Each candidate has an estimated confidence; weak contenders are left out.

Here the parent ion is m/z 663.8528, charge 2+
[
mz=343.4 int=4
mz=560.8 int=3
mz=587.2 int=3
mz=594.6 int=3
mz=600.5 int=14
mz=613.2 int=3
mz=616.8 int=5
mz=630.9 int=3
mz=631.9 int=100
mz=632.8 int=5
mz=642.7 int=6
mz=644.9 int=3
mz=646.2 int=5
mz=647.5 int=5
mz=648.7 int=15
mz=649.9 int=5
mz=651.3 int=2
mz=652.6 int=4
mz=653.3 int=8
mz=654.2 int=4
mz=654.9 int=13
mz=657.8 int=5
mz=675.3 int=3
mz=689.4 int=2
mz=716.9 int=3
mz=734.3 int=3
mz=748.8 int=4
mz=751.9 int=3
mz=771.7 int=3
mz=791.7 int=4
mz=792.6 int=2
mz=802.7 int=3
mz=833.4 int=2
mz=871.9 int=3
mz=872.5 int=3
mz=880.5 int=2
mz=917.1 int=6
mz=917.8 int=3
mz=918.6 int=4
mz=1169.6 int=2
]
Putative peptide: (tmt)-LC(mmts)TM(ox)GPGK(tmt) (fairly confident)
Modifications: a TMT 6/10/11-plex tag on the N-terminus, methylthio (MMTS) blocking on C2, oxidation on M4 and a TMT 6/10/11-plex tag on K8
Elemental formula: C50[13C]8H101N11[15N]2O15S3
Calculated monoisotopic mass: 1325.6911 Da
Intensity explained: 7%
Bonds covered: 2 of 7
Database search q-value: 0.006
Source protein: cGMP-dependent protein kinase 1 (PRKG1, Q13976)
Organism: Homo sapiens
Order not fixed by the main ion series: C2-T3, M4-K8
Interpreted peaks: b1 at 343.4, prec-H2O^2 at 654.9, y5 at 734.3

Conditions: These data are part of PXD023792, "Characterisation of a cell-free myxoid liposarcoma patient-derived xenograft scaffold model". In terms of species, the sample is from Homo sapiens. Sample details: material: decellularised tumour scaffold; clinical group: myxoid liposarcoma. Protease for the digest: trypsin. MS2 spectra: CID, acquired on Orbitrap Fusion. The fragment scans are low resolution (about ±0.5 m/z).